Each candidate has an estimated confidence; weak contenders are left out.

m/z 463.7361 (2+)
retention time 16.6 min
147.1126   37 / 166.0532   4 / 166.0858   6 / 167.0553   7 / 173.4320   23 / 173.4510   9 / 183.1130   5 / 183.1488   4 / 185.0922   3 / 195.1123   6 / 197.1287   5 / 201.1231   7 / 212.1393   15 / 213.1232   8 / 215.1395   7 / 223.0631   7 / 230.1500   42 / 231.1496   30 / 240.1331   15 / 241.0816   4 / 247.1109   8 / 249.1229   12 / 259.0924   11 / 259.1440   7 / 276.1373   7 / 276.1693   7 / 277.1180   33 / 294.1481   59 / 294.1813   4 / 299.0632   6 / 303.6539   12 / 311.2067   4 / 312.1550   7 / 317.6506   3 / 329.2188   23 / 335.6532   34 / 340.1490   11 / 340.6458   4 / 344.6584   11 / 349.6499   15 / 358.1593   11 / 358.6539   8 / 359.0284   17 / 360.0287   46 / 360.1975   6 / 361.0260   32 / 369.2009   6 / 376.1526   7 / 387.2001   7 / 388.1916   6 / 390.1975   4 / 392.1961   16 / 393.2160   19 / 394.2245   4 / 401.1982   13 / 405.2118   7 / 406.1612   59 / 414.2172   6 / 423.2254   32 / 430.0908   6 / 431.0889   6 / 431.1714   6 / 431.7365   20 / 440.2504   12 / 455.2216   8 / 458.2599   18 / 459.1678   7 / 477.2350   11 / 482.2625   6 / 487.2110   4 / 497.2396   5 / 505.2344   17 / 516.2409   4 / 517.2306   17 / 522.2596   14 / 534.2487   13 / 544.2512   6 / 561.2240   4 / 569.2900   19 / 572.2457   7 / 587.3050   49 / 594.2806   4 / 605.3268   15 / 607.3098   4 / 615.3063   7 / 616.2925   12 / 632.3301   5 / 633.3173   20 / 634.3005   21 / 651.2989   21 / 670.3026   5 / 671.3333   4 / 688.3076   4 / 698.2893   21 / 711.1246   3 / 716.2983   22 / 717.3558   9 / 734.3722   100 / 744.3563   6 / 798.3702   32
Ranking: {"KFEEVM(ox)K": "99%"}
PTMs: oxidation on M6
Elemental formula: C41H67N9O13S
Theoretical neutral mass: 925.4579 Da
Error: -0.3 ppm
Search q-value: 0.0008
Neutral mass: 925.458 Da
Peak labels: 147.1126 (y1); 294.1481 (y2); 393.2160 (y3); 522.2596 (y4); 651.2989 (y5); 798.3702 (y6); 276.1693 (b2); 405.2118 (b3); 534.2487 (b4); 633.3173 (b5); 230.1500 (y2-CH4SO); 276.1373 (y2-H2O); 277.1180 (y2-NH3); 329.2188 (y3-CH4SO); 458.2599 (y4-CH4SO); 505.2344 (y4-NH3); 587.3050 (y5-CH4SO); 734.3722 (y6-CH4SO); 259.1440 (b2-NH3); 387.2001 (b3-H2O); 388.1916 (b3-NH3); 516.2409 (b4-H2O); 517.2306 (b4-NH3); 615.3063 (b5-H2O); 616.2925 (b5-NH3); 605.3268 (a5); 431.7365 (p-CH4SO++); 455.2216 (p-NH3++); 340.1490 (internal EEV-H2O); 358.1593 (internal EEV); 376.1526 (internal EVM(ox)); 406.1612 (internal FEE)

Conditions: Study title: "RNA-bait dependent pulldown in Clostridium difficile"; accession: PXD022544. This sample is of Clostridioides difficile 630 origin. Conditions of this sample: strain: 630; material: cell lysate; extract: RNA-bait pull-down eluate (streptavidin beads). The peptides come from proteins digested with trypsin. Instrument: Orbitrap Fusion, HCD.